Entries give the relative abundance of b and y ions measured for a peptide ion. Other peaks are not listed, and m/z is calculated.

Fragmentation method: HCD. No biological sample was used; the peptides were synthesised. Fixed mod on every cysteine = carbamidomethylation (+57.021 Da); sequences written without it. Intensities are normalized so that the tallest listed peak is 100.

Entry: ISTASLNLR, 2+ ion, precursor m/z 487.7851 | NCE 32
175.119 ... 15.5 y1
201.123 ... 38.8 b2
258.169 ... 0.3 y4++
288.203 ... 8.2 y2
301.685 ... 1.5 y5++
302.171 ... 2.3 b3
337.203 ... 2.5 y6++
373.208 ... 1.4 b4
387.727 ... 2.3 y7++
402.246 ... 24.9 y3
431.243 ... 0.4 y8++
515.330 ... 25.4 y4
602.362 ... 95.1 y5
673.399 ... 66.5 y6
687.367 ... 0.4 b7
774.447 ... 98.9 y7
861.479 ... 100.0 y8

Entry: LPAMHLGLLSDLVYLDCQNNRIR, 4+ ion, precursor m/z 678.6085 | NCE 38
175.119 ... 36.5 y1
211.144 ... 54.0 b2
282.181 ... 5.2 b3
288.203 ... 100.0 y2
360.697 ... 9.2 b7++
480.743 ... 41.8 y7++
538.257 ... 14.2 y8++
574.810 ... 6.7 b11++
589.293 ... 9.6 y14+++
594.799 ... 25.2 y9++
663.365 ... 6.7 b6
676.330 ... 66.0 y10++
720.386 ... 21.2 b7
721.384 ... 12.6 y18+++
725.865 ... 35.0 y11++
782.407 ... 17.5 y12++
833.470 ... 18.7 b8
839.920 ... 8.4 y13++
883.436 ... 26.7 y14++
960.479 ... 8.4 y7
1025.031 ... 12.1 y17++
1081.573 ... 7.0 y18++
1148.613 ... 10.7 b11

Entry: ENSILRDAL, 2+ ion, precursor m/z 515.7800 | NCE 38
132.102 ... 18.6 y1
203.139 ... 2.9 y2
244.093 ... 6.9 b2
331.125 ... 2.3 b3
474.267 ... 36.9 y4
587.351 ... 100.0 y5
700.435 ... 42.7 y6
787.467 ... 46.9 y7
828.421 ... 4.4 b7
901.510 ... 6.2 y8